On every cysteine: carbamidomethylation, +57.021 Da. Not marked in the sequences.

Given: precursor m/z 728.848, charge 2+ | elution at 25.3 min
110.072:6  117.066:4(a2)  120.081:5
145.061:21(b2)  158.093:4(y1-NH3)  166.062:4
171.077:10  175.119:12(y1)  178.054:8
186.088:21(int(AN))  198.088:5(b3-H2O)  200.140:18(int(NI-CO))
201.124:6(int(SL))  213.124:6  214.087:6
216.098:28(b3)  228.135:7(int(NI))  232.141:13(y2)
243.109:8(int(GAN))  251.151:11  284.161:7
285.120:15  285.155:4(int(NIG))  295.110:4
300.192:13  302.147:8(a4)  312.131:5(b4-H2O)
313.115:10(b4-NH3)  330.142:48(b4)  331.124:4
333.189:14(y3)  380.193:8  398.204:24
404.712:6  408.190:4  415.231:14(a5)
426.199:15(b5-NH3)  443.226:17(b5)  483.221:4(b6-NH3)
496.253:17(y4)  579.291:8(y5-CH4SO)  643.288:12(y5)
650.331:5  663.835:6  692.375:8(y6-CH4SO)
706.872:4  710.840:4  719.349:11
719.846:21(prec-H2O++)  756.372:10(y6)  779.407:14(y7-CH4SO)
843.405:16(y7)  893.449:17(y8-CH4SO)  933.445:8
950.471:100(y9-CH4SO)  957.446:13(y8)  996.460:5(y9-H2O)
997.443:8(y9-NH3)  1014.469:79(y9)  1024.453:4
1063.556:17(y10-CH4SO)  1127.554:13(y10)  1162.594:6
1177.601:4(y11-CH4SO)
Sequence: SGANIGNSLM(ox)YTGR (near certain)
Share of listed intensity explained: 77%
Backbone bonds with an ion: 12 of 13
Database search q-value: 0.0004
Protein's organism: Candidatus Nitrospira
Observed mass: 1455.681 Da

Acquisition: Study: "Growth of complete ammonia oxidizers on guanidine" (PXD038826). The sample was prepared from Candidatus Nitrospira inopinata. Protein digestion was performed with trypsin. MS2 spectra: HCD, acquired on Q Exactive HF.